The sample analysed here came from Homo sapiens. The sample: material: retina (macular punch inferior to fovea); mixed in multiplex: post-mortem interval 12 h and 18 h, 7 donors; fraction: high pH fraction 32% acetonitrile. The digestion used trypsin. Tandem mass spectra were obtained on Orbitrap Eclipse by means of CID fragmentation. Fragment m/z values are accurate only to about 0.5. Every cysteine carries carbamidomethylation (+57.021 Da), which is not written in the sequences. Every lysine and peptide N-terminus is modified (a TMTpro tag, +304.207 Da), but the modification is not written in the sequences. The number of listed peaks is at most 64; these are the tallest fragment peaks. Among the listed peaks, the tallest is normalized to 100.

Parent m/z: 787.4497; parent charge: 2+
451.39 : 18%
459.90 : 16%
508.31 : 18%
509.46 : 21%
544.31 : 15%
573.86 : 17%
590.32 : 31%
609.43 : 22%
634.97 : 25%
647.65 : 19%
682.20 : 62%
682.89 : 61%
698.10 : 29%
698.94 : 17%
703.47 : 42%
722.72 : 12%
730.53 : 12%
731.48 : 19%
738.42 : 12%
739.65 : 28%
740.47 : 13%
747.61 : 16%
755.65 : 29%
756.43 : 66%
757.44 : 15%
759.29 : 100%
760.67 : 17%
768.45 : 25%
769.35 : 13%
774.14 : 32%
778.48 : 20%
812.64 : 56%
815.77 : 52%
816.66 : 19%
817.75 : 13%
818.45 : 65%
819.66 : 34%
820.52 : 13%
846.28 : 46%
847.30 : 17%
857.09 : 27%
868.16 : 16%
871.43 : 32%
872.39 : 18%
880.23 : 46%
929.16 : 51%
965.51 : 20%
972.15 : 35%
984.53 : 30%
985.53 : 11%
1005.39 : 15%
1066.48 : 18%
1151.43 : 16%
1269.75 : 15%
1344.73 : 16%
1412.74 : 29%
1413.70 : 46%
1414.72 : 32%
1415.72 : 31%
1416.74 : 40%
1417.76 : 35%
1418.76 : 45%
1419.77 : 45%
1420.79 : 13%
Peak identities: y1 +K 451.39 | y2 +G 508.31 | y3 +T 609.43 | y4 +F 756.43 | y5 +D 871.43 | y6 +L 984.53 | b3 +PGM 590.32 | b4 +L 703.47 | b5 +D 818.45 | b6 +F 965.51 | b7 +T 1066.48 | y4-H2O 738.42 | p-H2O(2+) 778.48 | y4+i 757.44 | y5+i 872.39 | y6+i 985.53
Best match: PGMLDFTGK (high, 99%)
Modifications: only the fixed ones
Formula: C59[13C]14H118N12[15N]4O19S
Calculated mass: 1572.8831 Da